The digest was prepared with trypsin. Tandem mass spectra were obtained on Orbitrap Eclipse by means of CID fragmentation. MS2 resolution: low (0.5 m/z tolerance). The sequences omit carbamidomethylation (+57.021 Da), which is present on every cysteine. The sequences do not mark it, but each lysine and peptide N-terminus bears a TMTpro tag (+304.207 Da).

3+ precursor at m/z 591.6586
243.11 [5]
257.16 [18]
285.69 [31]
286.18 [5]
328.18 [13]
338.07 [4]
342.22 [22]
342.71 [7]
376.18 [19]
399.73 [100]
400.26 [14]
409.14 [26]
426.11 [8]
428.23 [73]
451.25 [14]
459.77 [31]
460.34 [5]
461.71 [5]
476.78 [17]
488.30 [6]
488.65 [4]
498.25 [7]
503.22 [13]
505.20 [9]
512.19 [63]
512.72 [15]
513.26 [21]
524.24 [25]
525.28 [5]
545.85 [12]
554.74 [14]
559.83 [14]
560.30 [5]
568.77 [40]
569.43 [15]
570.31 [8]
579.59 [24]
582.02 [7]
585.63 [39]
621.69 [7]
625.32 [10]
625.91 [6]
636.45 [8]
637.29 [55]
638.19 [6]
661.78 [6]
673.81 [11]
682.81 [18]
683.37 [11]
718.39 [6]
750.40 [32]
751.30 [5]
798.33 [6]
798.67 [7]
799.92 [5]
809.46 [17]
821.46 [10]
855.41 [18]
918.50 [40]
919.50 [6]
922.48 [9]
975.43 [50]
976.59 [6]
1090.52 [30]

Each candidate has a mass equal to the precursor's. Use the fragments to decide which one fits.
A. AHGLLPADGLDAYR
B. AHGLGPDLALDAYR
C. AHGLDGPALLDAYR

Chosen: C (AHGLDGPALLDAYR). A count of matched b and y ions gives 19 for A, 20 for B and 30 for C.

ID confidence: 0.99
Annotated peaks:
338.07 → y2
409.14 → y3
524.24 → y4
637.29 → y5
750.40 → y6
821.46 → y7
918.50 → y8
459.77 → y8++
975.43 → y9
488.30 → y9++
1090.52 → y10
545.85 → y10++
376.18 → b1
257.16 → b2++
285.69 → b3++
683.37 → b4
342.22 → b4++
798.33 → b5
399.73 → b5++
855.41 → b6
428.23 → b6++
476.78 → b7++
512.19 → b8++
568.77 → b9++
625.32 → b10++
682.81 → b11++
718.39 → b12++
799.92 → b13++
503.22 → b8-H2O++
559.83 → b9-H2O++
673.81 → b11-H2O++
585.63 → prec-H2O+++
525.28 → y4 isotope
638.19 → y5 isotope
751.30 → y6 isotope
919.50 → y8 isotope
976.59 → y9 isotope